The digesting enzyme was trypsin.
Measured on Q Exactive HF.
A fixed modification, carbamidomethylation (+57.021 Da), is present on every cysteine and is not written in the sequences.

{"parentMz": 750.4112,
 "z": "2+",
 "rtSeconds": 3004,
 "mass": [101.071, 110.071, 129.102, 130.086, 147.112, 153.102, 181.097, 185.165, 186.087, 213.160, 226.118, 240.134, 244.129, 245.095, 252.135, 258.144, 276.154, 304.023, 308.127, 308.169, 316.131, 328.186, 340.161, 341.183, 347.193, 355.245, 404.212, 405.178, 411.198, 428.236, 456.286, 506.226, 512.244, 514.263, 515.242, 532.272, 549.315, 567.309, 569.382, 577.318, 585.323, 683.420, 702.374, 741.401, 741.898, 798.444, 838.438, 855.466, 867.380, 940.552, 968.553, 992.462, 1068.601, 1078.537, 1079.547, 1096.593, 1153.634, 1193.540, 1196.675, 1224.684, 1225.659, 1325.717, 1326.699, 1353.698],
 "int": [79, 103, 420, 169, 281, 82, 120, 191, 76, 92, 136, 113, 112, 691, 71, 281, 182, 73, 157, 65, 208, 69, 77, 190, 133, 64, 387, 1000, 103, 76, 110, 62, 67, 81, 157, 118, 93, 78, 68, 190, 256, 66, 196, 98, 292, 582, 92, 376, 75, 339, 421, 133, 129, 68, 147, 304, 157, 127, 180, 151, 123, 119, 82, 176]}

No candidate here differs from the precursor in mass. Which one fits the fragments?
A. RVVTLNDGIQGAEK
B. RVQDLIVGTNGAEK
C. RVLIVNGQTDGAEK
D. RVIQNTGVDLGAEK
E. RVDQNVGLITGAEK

A

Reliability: confident, 99%
Assigned peaks: {"798.444": "b7", "968.553": "b9", "129.102": "y1-H2O", "404.212": "y4", "855.466": "b8", "940.552": "a9", "1096.593": "b10", "741.898": "p-NH3++", "147.112": "y1", "258.144": "y2-H2O", "702.374": "y7", "577.318": "b11++", "276.154": "y2", "1196.675": "a12", "1353.698": "b13", "130.086": "y1-NH3", "1153.634": "b11", "515.242": "y5-NH3", "1224.684": "b12", "347.193": "y3", "1325.717": "y13-H2O", "532.272": "y5", "456.286": "b4", "741.401": "p-H2O++", "838.438": "b8-NH3", "1326.699": "y13-NH3", "514.263": "y5-H2O", "101.071": "immonium Q", "428.236": "b8++", "186.087": "internal QG", "569.382": "b5", "683.420": "b6", "355.245": "b3"}
Another precursor seems to contribute: VLDKEPQNATPM[Oxidation]AA, charge 2, m/z 750.87; its peaks: b2 213.160, y3 308.127, b3 328.186, y4 405.178, y5 506.226, b5 585.323